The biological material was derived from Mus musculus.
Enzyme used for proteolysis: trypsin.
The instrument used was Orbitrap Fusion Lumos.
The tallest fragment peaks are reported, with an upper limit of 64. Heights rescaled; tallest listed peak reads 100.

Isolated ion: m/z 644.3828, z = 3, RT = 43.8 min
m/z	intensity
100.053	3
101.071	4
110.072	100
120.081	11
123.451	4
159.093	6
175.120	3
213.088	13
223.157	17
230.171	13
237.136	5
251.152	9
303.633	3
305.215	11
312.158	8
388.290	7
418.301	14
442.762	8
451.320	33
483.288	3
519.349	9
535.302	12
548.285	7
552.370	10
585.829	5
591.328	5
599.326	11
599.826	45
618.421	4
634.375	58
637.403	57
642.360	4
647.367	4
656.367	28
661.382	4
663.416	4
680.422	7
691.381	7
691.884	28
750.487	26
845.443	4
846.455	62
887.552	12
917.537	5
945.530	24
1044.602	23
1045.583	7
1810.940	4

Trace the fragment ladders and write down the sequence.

For the precursor at m/z 644.3828 in charge state 3+, the neutral mass is 1930.127 Da.

y ladder, starting at 19.018 for water plus a proton, read from the C-terminus:
y1 451.320: +432.302 = K(+304.21)
y2 637.403: +186.083 = W
y3 750.487: +113.084 = L/I
y4 887.552: +137.065 = H
From the last y ion to the intact peptide (MH+): 1043.58 = an unresolved gap

With a proton (1.007) as the starting point, the b ladder from the N-terminus reads:
b1 418.301: +417.294 = L/I with the terminal +304.21
b2 519.349: +101.048 = T
b3 634.375: +115.026 = D
b5 846.455: +212.080 = a mass that would fit D + P
b6 945.530: +99.075 = V
b7 1044.602: +99.072 = V

Sequence with mass gaps: (+304.21)-LTD{212.080}VVHLWK(+304.21). Leu and Ile weigh the same, so both are written L.

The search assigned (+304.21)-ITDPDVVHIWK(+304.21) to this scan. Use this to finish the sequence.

The gap of 212.080 is PD, calculated 212.080.
The peptide's calculated mass is 1930.117 Da.

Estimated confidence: 0.99
Ion assignments:
m/z 451.320: y1
m/z 637.403: y2
m/z 750.487: y3
m/z 887.552: y4
m/z 418.301: b1
m/z 519.349: b2
m/z 634.375: b3
m/z 846.455: b5
m/z 945.530: b6
m/z 1044.602: b7
m/z 591.328: b8 2+
m/z 917.537: a6
m/z 213.088: internal DP
m/z 223.157: internal HI-CO
m/z 237.136: internal VH
m/z 251.152: internal HI
m/z 312.158: internal PDV
m/z 548.285: internal PDVVH
m/z 110.072: Imm-H
m/z 159.093: Imm-W
m/z 305.215: intact tag